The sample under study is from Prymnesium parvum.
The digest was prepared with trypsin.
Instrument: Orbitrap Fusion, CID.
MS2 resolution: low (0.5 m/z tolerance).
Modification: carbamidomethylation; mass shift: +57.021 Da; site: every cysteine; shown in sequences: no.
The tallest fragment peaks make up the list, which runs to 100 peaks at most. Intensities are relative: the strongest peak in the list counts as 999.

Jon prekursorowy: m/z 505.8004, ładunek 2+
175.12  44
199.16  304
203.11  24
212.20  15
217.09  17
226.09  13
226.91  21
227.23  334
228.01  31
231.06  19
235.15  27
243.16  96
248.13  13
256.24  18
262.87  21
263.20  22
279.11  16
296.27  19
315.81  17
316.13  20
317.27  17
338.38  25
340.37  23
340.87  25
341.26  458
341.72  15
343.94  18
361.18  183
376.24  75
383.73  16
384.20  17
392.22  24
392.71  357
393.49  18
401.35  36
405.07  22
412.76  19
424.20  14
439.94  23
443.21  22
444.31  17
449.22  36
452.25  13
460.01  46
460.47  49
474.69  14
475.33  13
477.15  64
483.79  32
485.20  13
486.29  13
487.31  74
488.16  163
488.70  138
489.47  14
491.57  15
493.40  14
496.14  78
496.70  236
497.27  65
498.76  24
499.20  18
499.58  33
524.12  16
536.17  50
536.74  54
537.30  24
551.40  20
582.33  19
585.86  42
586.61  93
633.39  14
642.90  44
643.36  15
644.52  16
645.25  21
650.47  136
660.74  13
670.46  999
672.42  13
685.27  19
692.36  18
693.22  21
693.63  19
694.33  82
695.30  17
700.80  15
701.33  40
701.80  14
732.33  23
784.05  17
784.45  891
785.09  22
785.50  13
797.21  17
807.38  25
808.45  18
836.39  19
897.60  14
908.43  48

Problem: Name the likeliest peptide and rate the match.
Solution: {"LLNPLVGER": 0.99}

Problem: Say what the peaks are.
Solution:
mz,ion
175.12,y1
199.16,a2
227.23,b2
341.26,b3
361.18,y3
392.71,y7^2+
443.21,y4-NH3
496.70,prec-H2O^2+
650.47,b6
670.46,y6
784.45,y7